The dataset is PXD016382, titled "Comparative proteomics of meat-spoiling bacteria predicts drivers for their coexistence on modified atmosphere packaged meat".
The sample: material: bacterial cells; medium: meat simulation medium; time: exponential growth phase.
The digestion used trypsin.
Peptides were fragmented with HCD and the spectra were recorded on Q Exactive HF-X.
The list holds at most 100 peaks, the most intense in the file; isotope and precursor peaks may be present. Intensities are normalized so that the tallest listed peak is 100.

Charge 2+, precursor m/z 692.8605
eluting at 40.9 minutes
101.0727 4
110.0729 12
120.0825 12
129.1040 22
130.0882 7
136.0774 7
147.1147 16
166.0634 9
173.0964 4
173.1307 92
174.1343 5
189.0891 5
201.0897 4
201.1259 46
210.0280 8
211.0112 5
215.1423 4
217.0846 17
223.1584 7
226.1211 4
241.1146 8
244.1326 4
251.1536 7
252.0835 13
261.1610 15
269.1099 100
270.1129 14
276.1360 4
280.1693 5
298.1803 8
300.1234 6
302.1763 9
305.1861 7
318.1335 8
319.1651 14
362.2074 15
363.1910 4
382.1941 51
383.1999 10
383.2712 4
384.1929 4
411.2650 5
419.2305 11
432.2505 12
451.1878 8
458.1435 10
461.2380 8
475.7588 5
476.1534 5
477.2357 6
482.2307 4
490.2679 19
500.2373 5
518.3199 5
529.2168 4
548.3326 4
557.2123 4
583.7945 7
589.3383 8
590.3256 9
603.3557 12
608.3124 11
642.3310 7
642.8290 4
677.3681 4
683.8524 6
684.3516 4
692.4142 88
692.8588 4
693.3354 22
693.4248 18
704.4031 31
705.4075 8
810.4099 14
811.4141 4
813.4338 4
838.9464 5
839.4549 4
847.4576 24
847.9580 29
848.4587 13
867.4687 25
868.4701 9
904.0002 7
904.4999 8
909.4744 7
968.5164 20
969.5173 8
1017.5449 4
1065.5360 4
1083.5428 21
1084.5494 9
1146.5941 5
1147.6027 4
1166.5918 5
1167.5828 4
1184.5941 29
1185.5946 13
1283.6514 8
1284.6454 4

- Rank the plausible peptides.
  SLTDTYTLANGTK - secure, 99%

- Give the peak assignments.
  173.1307 -> a_2, 201.1259 -> b_2, 704.4031 -> y_7, 1184.5941 -> y_11, 867.4687 -> y_8, 129.1040 -> y_1-H2O, 1083.5428 -> y_10, 968.5164 -> y_9, 490.2679 -> y_5, 147.1147 -> y_1, 1185.5946 -> y_11 isotope, 603.3557 -> y_6, 419.2305 -> y_4, 1084.5494 -> y_10 isotope, 302.1763 -> b_3, 868.4701 -> y_8 isotope, 969.5173 -> y_9 isotope, 705.4075 -> y_7 isotope, 318.1335 -> internal-TDT, 583.7945 -> y_11-H2O²⁺, 136.0774 -> Y immonium, 305.1861 -> y_3, 130.0882 -> y_1-NH3, 300.1234 -> internal-TDT-H2O, 683.8524 -> prec-H2O²⁺, 500.2373 -> b_5-H2O, 174.1343 -> a_2 isotope, 1166.5918 -> y_11-H2O, 475.7588 -> y_9-H2O²⁺, 1065.5360 -> y_10-H2O, 692.8588 -> prec²⁺, 684.3516 -> prec-H2O²⁺ isotope

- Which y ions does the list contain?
  y1, y3, y4, y5, y6, y7, y8, y9, y10 and y11.